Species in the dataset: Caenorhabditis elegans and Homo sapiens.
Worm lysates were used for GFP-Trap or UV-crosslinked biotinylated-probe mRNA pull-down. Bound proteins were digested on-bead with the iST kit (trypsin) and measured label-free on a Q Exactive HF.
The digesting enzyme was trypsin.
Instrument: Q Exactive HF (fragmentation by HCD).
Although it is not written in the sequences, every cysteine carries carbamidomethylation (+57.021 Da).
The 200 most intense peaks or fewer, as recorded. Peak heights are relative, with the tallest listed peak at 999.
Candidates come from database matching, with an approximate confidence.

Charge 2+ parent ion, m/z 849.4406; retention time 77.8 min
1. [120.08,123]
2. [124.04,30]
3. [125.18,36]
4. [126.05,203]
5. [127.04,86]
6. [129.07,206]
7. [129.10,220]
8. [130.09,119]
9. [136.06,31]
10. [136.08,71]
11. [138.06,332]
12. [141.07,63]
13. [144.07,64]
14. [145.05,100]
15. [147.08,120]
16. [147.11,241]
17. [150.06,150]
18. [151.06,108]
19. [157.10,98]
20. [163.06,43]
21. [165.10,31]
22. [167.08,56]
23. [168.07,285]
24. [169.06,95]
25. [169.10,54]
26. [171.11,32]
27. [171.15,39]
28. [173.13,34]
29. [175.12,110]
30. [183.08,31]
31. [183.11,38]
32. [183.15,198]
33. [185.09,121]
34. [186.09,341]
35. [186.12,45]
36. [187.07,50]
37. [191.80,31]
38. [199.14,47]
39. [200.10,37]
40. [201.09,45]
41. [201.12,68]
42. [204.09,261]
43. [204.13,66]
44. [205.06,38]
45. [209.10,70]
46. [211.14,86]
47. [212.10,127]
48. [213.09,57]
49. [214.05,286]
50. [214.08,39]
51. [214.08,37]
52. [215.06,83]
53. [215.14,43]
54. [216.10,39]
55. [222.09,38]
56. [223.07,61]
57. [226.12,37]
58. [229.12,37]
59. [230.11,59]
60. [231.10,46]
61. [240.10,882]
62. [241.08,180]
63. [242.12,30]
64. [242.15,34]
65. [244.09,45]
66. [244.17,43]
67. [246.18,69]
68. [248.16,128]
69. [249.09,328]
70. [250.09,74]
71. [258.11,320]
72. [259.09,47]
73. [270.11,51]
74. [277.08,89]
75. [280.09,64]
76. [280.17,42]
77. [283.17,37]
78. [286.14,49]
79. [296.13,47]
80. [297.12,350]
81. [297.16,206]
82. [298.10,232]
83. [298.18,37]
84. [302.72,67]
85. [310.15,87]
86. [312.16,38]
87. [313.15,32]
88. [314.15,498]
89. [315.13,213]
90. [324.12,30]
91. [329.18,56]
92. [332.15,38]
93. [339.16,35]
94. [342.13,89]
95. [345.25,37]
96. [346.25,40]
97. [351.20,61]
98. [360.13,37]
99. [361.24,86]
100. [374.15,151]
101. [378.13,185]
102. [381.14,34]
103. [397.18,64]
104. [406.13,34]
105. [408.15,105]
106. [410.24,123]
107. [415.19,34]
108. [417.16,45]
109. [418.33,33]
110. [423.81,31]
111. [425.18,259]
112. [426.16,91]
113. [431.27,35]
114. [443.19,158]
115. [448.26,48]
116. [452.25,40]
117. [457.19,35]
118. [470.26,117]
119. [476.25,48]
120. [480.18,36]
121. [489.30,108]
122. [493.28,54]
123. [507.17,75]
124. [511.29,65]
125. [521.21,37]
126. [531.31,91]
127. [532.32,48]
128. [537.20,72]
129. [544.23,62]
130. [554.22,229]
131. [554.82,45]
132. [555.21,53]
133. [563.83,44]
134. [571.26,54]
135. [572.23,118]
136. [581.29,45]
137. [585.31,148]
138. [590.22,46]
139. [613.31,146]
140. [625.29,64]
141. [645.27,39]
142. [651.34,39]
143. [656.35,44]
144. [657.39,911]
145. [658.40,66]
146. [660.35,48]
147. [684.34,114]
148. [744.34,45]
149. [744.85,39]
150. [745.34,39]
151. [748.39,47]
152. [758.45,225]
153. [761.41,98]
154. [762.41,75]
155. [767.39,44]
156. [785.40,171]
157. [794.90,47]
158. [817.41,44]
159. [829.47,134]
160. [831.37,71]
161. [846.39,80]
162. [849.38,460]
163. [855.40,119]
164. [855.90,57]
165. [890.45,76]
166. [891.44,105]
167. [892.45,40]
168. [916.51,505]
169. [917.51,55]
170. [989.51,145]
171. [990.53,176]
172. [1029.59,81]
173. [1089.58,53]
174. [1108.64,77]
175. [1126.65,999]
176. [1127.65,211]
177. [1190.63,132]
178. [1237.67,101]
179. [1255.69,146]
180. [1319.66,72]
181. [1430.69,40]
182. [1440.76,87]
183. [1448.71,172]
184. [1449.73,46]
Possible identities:
1. EQGQEPISATPAQLTK, very strong, 99%
Formula: C72H120N20O27
Intensity explained: 48%
Cleavages seen: 13 of 15
From protein: TOM1-like protein 2 (tmyb-1, Q95QX5)
Protein positions: 238-253
Organism: Caenorhabditis elegans
Neutral mass: 1696.867 Da
Order not shown by the fragments: E1-Q2, P11-A12
Interpreted peaks:
129.10 → y(1)-H2O
130.09 → y(1)-NH3
147.11 → y(1)
169.10 → int(PA)
173.13 → int(IS-CO)
183.11 → int(IS-H2O)
183.15 → int(PI-CO)
186.09 → int(QG)
200.10 → int(AQ)
201.12 → int(IS)
211.14 → int(PI)
215.14 → int(LT)
230.11 → a(2)
240.10 → b(2)-H2O
241.08 → b(2)-NH3
242.15 → int(QL)
248.16 → y(2)
258.11 → b(2)
280.17 → int(PIS-H2O)
297.12 → b(3)-H2O
297.16 → int(PAQ)
298.10 → b(3)-NH3
298.18 → int(PIS)
314.15 → int(QGQ)
315.13 → b(3)
361.24 → y(3)
410.24 → int(PAQL)
425.18 → b(4)-H2O
426.16 → b(4)-NH3
443.19 → b(4)
470.26 → int(PISAT)
489.30 → y(4)
511.29 → int(PAQLT)
554.22 → b(5)-H2O
554.82 → y(11)-H2O(2+)
555.21 → b(5)-NH3
563.83 → y(11)(2+)
572.23 → b(5)
657.39 → y(6)
658.40 → y(6) 13C
758.45 → y(7)
829.47 → y(8)
916.51 → y(9)
1029.59 → y(10)
1108.64 → y(11)-H2O
1126.65 → y(11)
1127.65 → y(11) 13C
1237.67 → y(12)-H2O
1255.69 → y(12)
1440.76 → y(14)
Likely co-fragmented peptide: TM[Oxidation]EETVVETEGEVVK (2+), giving y(2) 246.18, b(2) 249.09, y(3) 345.25, b(3) 378.13, b(4) 507.17, y(5) 531.31, y(7) 761.41, y(8) 890.45, y(9) 989.51